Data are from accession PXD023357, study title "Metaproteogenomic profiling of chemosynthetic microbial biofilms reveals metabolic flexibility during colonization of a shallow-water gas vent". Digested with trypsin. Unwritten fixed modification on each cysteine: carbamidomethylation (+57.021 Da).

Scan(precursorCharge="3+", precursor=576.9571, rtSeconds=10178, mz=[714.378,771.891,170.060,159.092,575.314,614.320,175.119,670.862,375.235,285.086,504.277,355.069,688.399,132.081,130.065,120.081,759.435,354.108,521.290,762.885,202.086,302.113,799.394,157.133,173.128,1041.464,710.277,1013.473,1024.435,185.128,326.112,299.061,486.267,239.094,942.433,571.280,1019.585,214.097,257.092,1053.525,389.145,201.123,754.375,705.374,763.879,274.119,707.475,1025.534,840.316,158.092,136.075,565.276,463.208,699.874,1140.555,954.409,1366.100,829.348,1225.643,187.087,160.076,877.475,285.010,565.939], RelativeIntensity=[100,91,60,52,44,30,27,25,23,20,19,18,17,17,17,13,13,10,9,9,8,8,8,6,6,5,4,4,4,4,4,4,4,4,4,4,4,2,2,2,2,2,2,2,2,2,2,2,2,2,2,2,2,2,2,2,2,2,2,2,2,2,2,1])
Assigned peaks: 714.378 is y13 2+; 771.891 is y14 2+; 159.092 is imm W; 575.314 is y5; 614.320 is y11 2+; 175.119 is y1; 670.862 is y12 2+; 375.235 is y3; 504.277 is y4; 688.399 is y6; 120.081 is imm F; 759.435 is y7; 762.885 is y14-H2O 2+; 302.113 is b2; 157.133 is int. LA-CO; 173.128 is int. SL-CO; 1041.464 is b9; 710.277 is b6; 1013.473 is a9; 185.128 is int. LA; 486.267 is y4-H2O; 571.280 is precursor-NH3 3+; 1019.585 is y9; 389.145 is b3; 201.123 is int. SL; 705.374 is y13-H2O 2+; 274.119 is a2; 158.092 is y1-NH3
Putative peptide: WDSLGEFLALAESLR plus a sodium ion in place of a proton (+21.982 Da), site not determined
Conf.: 90%